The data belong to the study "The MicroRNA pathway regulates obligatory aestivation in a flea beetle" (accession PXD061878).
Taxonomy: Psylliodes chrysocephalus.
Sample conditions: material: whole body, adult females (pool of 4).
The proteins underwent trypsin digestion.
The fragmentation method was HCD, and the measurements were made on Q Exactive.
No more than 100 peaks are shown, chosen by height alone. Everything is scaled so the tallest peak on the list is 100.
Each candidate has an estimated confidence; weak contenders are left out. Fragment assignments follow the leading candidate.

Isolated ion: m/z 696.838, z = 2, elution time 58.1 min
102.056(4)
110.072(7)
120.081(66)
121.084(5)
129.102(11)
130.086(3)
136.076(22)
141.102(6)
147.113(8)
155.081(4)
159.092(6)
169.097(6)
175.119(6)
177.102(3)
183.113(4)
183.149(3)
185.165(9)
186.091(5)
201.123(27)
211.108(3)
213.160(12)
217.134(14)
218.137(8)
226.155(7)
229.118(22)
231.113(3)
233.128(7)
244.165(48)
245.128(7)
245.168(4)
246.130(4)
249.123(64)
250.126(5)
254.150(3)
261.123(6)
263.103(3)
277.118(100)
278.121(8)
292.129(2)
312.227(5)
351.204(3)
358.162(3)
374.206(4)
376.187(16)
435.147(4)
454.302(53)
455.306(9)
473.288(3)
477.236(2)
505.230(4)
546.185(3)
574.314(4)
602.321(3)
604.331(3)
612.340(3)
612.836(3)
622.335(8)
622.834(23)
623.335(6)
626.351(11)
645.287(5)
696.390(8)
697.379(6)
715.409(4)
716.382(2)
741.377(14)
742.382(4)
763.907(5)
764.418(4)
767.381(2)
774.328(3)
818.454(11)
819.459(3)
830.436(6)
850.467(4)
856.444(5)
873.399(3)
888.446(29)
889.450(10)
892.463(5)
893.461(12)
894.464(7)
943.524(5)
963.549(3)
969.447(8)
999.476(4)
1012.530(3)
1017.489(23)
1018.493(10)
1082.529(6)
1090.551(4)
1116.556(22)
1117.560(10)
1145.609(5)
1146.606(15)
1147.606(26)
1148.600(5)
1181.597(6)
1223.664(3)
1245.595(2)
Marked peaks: 147.113 y1, 244.165 y2, 454.302 y4, 626.351 y6, 741.377 y7, 888.446 y8, 1017.489 y9, 1116.556 y10, 1245.595 y11, 277.118 b2, 376.187 b3, 505.230 b4, 129.102 y1-18, 130.086 y1-17, 226.155 y2-18, 999.476 y9-18, 249.123 a2, 477.236 a4, 201.123 int(EV-28), 211.108 int(EV-18), 229.118 int(EV), 263.103 int(FD), 358.162 int(EVE), 435.147 int(FDGD), 102.056 immonium E, 120.081 immonium F, 121.084 immonium F+i, 245.168 y2+i, 250.126 a2+i, 278.121 b2+i, 455.306 y4+i, 742.382 y7+i, 889.450 y8+i, 1018.493 y9+i, 1117.560 y10+i
Best hit: FEVEFDGDPLPK
Match probability: 99%
PTMs: none | Calculated mass: 1391.6609 Da | Backbone bonds with an ion: 9 of 11 | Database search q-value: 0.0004 | Precursor neutral mass: 1391.661 Da